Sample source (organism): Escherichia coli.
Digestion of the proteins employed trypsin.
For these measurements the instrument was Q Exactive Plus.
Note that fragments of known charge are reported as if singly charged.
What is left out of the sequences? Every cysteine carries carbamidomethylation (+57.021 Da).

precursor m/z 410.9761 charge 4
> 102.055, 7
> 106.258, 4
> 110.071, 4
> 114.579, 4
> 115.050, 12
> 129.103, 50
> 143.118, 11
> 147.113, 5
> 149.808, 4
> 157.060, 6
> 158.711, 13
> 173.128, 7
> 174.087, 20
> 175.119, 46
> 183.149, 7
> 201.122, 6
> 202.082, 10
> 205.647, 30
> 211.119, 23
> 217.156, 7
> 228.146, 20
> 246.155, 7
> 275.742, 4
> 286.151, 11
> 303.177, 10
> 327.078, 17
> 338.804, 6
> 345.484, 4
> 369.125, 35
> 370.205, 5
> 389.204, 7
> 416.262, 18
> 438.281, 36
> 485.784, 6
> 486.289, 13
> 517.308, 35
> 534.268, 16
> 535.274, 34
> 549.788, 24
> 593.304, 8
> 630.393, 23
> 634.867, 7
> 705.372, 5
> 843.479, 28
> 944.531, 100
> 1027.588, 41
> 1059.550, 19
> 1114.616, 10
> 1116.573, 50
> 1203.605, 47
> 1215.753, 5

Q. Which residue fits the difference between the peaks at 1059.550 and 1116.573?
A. A gap of 57.023 fits glycine (G), residue mass 57.021.

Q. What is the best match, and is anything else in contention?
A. {"ARPISGDTGLRDVQR": "99%"}

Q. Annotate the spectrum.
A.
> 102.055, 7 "unassigned"
> 106.258, 4 "unassigned"
> 110.071, 4 "unassigned"
> 114.579, 4 "unassigned"
> 115.050, 12 "unassigned"
> 129.103, 50 "unassigned"
> 143.118, 11 "unassigned"
> 147.113, 5 "unassigned"
> 149.808, 4 "unassigned"
> 157.060, 6 "unassigned"
> 158.711, 13 "unassigned"
> 173.128, 7 "internal IS-CO"
> 174.087, 20 "unassigned"
> 175.119, 46 "y1"
> 183.149, 7 "unassigned"
> 201.122, 6 "internal IS"
> 202.082, 10 "unassigned"
> 205.647, 30 "unassigned"
> 211.119, 23 "b2-NH3"
> 217.156, 7 "unassigned"
> 228.146, 20 "b2"
> 246.155, 7 "unassigned"
> 275.742, 4 "unassigned"
> 286.151, 11 "y2-NH3"
> 303.177, 10 "y2"
> 327.078, 17 "unassigned"
> 338.804, 6 "unassigned"
> 345.484, 4 "unassigned"
> 369.125, 35 "unassigned"
> 370.205, 5 "unassigned"
> 389.204, 7 "unassigned"
> 416.262, 18 "unassigned"
> 438.281, 36 "b4"
> 485.784, 6 "unassigned"
> 486.289, 13 "unassigned"
> 517.308, 35 "unassigned"
> 534.268, 16 "unassigned"
> 535.274, 34 "unassigned"
> 549.788, 24 "y10-H2O^2"
> 593.304, 8 "y11-H2O^2"
> 630.393, 23 "unassigned"
> 634.867, 7 "unassigned"
> 705.372, 5 "unassigned"
> 843.479, 28 "y7"
> 944.531, 100 "y8"
> 1027.588, 41 "unassigned"
> 1059.550, 19 "y9"
> 1114.616, 10 "unassigned"
> 1116.573, 50 "y10"
> 1203.605, 47 "y11"
> 1215.753, 5 "unassigned"

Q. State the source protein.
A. Phosphomannomutase (manB, O85343), residues 114 to 128 (other genes whose proteins hold it: 1).

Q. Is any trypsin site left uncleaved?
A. 1, located after R11.

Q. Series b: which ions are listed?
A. b2 and b4.

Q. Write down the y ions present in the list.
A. y1, y2, y7, y8, y9, y10 and y11.